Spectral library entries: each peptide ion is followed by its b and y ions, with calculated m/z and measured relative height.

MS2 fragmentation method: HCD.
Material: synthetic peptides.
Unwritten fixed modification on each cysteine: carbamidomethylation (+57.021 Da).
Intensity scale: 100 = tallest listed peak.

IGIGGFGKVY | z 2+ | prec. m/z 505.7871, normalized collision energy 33
171.113 40 b_2
182.081 33 y_1
281.150 10 y_2
284.197 6 b_3
307.171 1 y_5(2+)
341.218 5 b_4
409.245 12 y_3
420.734 5 y_8(2+)
466.266 23 y_4
545.308 2 b_6
613.334 9 y_5
670.356 19 y_6
727.377 100 y_7
730.425 13 b_8
829.493 11 b_9
840.461 12 y_8
897.483 60 y_9

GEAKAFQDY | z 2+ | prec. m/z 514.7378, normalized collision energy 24
182.081 70 y_1
187.071 54 b_2
258.108 8 b_3
297.108 100 y_2
366.687 7 b_7(2+)
386.203 7 b_4
421.706 1 y_7(2+)
424.201 25 b_8(2+)
425.167 14 y_3
457.241 12 b_5
572.235 7 y_4
604.309 23 b_6
643.272 5 y_5
732.367 77 b_7
771.367 12 y_6
842.404 52 y_7
847.394 79 b_8

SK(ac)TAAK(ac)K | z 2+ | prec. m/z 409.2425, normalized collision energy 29
147.113 41 y_1
230.150 4 y_4(2+)
258.145 44 b_2
317.218 28 y_2
359.193 14 b_3
365.727 9 y_6(2+)
388.255 22 y_3
459.293 26 y_4
560.340 100 y_5
730.446 2 y_6

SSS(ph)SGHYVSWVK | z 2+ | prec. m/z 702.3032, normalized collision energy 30
147.113 100 y_1
175.071 11 b_2
246.181 49 y_2
432.261 14 y_3
459.745 51 y_7(2+)
488.256 12 y_8(2+)
519.293 53 y_4
531.772 80 y_9(2+)
615.271 17 y_10(2+)
618.361 30 y_5
623.182 16 b_6
781.424 53 y_6
786.245 12 b_7
885.314 18 b_8
918.483 23 y_7
972.346 7 b_9
975.505 22 y_8
1062.537 95 y_9
1158.425 7 b_10
1257.494 18 b_11

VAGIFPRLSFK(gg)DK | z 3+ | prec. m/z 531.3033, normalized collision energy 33
147.113 6 y_1
171.113 18 b_2
228.134 6 b_3
262.140 7 y_2
504.278 3 y_3
552.812 14 y_8(2+)
626.346 31 y_9(2+)
651.346 1 y_4
682.888 11 y_10(2+)
711.399 100 y_11(2+)
746.917 76 y_12(2+)
851.462 1 y_6
1104.616 4 y_8
1251.684 1 y_9

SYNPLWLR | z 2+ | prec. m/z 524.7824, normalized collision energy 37
175.119 19 y_1
251.103 13 b_2
288.203 11 y_2
342.713 7 y_5(2+)
474.282 26 y_3
587.366 13 y_4
684.419 100 y_5
798.462 45 y_6

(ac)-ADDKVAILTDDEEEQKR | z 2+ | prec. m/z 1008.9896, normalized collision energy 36
175.119 40 y_1
229.082 16 b_2
303.214 9 y_2
344.109 12 b_3
431.272 26 y_3
472.204 17 b_4
560.315 20 y_4
571.272 75 b_5
642.309 40 b_6
689.358 19 y_5
755.393 7 b_7
818.400 55 y_6
837.439 4 y_14(2+)
868.477 1 b_8
933.427 52 y_7
1048.454 23 y_8
1149.502 68 y_9
1262.586 100 y_10
1375.670 52 y_11
1446.707 85 y_12
1545.776 30 y_13
1673.870 2 y_14

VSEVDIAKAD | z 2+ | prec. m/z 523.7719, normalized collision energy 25
134.045 8 y_1
187.108 42 b_2
205.082 15 y_2
316.150 37 b_3
316.666 1 y_6(2+)
333.177 22 y_3
366.200 1 y_7(2+)
404.214 41 y_4
415.219 20 b_4
430.722 9 y_8(2+)
457.253 7 b_9(2+)
474.238 11 y_9(2+)
517.298 24 y_5
530.246 11 b_5
632.325 100 y_6
643.330 6 b_6
714.367 9 b_7
731.393 65 y_7
842.462 10 b_8
860.436 62 y_8
913.499 5 b_9
947.468 61 y_9

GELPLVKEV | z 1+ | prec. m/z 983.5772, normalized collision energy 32
187.071 16 b_2
247.129 3 y_2
300.155 45 b_3
375.224 100 y_3
397.208 74 b_4
474.292 35 y_4
510.292 55 b_5
587.376 3 y_5
609.361 69 b_6
684.429 91 y_6
737.456 3 b_7
797.513 17 y_7
866.498 56 b_8

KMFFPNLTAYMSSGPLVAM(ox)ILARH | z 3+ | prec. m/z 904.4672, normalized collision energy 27
156.077 86 y_1
383.215 14 y_3
554.280 57 b_4
568.834 57 y_10(2+)
597.345 29 y_11(2+)
640.861 14 y_12(2+)
756.419 29 y_6
827.456 71 y_7
878.459 29 b_7
926.524 29 y_8
1050.544 29 b_9
1079.561 100 y_20(2+)
1136.661 14 y_10
1153.095 14 y_21(2+)
1193.682 14 y_11
1213.607 14 b_10
1226.629 29 y_22(2+)
1278.662 14 b_23(2+)
1292.150 14 y_23(2+)

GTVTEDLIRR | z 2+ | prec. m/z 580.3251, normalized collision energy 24
159.076 8 b_2
175.119 89 y_1
258.145 9 b_3
331.220 7 y_2
336.711 43 y_5(2+)
359.193 21 b_4
401.233 7 y_6(2+)
444.304 6 y_3
451.756 27 y_7(2+)
488.235 7 b_5
493.269 5 b_9(2+)
501.291 26 y_8(2+)
551.814 4 y_9(2+)
557.388 100 y_4
603.262 47 b_6
672.415 17 y_5
716.346 3 b_7
801.458 9 y_6
829.430 2 b_8
902.505 12 y_7
985.531 68 b_9

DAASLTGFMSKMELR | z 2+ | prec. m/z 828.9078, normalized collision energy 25
175.119 19 y_1
187.071 29 b_2
258.108 32 b_3
288.203 54 y_2
345.140 40 b_4
417.246 11 y_3
458.225 15 b_5
521.265 1 y_8(2+)
548.286 22 y_4
549.775 10 y_9(2+)
559.272 24 b_6
600.299 39 y_10(2+)
616.294 7 b_7
656.841 37 y_11(2+)
676.381 13 y_5
700.357 77 y_12(2+)
735.876 52 y_13(2+)
763.413 35 y_6
771.394 48 y_14(2+)
894.454 39 y_7
981.435 2 b_10
1041.522 25 y_8
1098.543 93 y_9
1109.530 2 b_11
1199.591 100 y_10
1240.570 3 b_12
1312.675 23 y_11
1369.613 20 b_13
1399.707 17 y_12
1470.744 3 y_13
1482.697 5 b_14

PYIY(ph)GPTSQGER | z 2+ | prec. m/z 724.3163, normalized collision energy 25
175.119 7 y_1
261.123 78 b_2
361.183 9 y_3
374.207 28 b_3
489.242 6 y_4
537.716 2 y_9(2+)
576.274 10 y_5
594.258 49 y_10(2+)
617.237 42 b_4
674.259 13 b_5
675.790 39 y_11(2+)
677.321 4 y_6
774.374 32 y_7
831.396 77 y_8
872.359 5 b_7
959.391 2 b_8
1074.425 100 y_9
1087.450 3 b_9
1187.509 64 y_10
1273.514 4 b_11
1350.573 12 y_11